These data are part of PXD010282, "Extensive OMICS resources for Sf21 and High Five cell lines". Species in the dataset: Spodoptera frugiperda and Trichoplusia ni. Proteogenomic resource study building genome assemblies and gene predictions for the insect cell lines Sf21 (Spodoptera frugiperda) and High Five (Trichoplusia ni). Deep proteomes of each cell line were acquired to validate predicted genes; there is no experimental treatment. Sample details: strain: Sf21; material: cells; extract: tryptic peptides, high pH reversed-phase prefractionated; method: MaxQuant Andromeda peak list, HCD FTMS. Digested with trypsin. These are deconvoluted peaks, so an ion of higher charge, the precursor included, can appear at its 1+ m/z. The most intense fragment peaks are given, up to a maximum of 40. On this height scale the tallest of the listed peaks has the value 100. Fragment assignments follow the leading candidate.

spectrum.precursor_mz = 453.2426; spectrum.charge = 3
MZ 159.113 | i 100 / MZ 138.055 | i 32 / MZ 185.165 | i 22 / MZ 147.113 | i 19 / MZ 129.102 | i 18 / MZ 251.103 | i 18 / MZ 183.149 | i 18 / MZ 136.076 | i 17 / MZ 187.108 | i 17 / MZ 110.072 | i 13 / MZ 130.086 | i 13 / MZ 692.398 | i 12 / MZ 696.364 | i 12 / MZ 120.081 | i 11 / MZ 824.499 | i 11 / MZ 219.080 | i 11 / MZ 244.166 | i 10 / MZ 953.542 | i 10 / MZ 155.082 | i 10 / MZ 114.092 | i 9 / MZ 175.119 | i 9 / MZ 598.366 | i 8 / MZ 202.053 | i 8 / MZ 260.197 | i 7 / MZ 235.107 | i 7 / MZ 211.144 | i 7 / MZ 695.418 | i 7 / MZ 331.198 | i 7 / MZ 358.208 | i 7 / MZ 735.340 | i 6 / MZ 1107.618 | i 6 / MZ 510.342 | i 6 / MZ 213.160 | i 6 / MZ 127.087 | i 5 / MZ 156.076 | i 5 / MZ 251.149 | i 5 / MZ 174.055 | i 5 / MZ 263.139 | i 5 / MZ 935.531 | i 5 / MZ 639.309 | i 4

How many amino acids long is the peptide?
12 amino acid residues.

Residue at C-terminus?
K, that is, lysine.

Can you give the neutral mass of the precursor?
Take the m/z, subtract 1.00728, multiply what remains by 3, and you get 1356.706 Da.

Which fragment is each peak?
147.11 -> y1 +K | 260.20 -> y2 +L | 510.34 -> y4 +HL | 824.50 -> y7 +SVQ | 953.54 -> y8 +E | 187.11 -> b2 +SV | 129.10 -> y1-H2O | 130.09 -> y1-NH3 | 935.53 -> y8-H2O | 1107.62 -> y10-CH4SO | 159.11 -> a2 | 110.07 -> imm H

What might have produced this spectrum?
SVAM[+15.9949]ESVQHLLK, probability 99%

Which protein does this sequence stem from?
SFRICE_000557 (SFRICE_000557, A0A2H1WGK7, Spodoptera frugiperda), residues 210 to 221; number of other genes with the same peptide: 1.

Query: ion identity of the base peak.
The signal at m/z 159.113 is annotated a2: the first 2 residues (SV), charge 1+, minus CO.

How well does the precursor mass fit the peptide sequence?
Computed m/z 453.2430, giving -0.9 ppm error.

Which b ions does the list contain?
b2.